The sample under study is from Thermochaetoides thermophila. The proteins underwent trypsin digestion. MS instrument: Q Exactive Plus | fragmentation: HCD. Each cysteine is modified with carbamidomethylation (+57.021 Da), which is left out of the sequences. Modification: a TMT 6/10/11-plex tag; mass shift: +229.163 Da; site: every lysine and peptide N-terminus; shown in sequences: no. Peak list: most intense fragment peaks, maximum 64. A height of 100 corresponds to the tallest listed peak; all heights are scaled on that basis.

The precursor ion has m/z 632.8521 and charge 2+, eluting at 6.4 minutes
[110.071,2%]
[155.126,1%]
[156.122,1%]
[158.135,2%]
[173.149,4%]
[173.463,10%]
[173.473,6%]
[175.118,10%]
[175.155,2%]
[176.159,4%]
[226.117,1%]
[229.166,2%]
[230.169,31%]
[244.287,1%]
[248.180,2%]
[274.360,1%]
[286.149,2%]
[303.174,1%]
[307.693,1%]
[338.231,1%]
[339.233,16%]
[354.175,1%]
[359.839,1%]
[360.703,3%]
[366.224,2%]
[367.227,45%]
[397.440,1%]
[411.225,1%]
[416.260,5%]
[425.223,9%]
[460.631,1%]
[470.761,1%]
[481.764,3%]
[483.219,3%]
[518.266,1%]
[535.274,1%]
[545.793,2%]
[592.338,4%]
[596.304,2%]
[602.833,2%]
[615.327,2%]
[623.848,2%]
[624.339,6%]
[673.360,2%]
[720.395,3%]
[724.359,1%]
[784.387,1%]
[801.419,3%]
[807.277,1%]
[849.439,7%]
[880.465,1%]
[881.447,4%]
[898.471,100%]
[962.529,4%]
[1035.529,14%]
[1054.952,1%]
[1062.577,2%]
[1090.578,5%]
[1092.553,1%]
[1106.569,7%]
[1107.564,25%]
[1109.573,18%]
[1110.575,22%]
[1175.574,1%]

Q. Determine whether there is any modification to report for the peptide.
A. None.

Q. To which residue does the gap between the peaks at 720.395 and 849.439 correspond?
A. The separation is 129.044, consistent with glutamate (E) at residue mass 129.043.

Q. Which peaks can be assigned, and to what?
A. 898.471 y7+, 367.227 b1+, 230.169 cleaved tag, 339.233 a1+, 175.118 y1+, 425.223 b5++, 849.439 b5+, 624.339 precursor-NH3++, 1090.578 b7+, 416.260 y3+, 962.529 b6+, 592.338 b3+, 881.447 y7-NH3+, 481.764 b6++, 483.219 int PQQE, 801.419 y6+, 360.703 b4++, 720.395 b4+, 286.149 y2-NH3+, 673.360 y5+, 545.793 b7++, 110.071 imm H, 623.848 precursor-H2O++, 596.304 int PQQEL, 784.387 y6-NH3+, 226.117 int PQ, 354.175 int PQQ, 880.465 y7-H2O+, 724.359 int PQQELQ, 303.174 y2+

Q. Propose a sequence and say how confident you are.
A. HPQQELQR (prob. 0.99)

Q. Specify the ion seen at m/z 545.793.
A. What appears at m/z 545.793 is b7++, namely the first 7 residues (HPQQELQ), charge 2+.

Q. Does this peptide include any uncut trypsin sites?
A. The peptide contains none.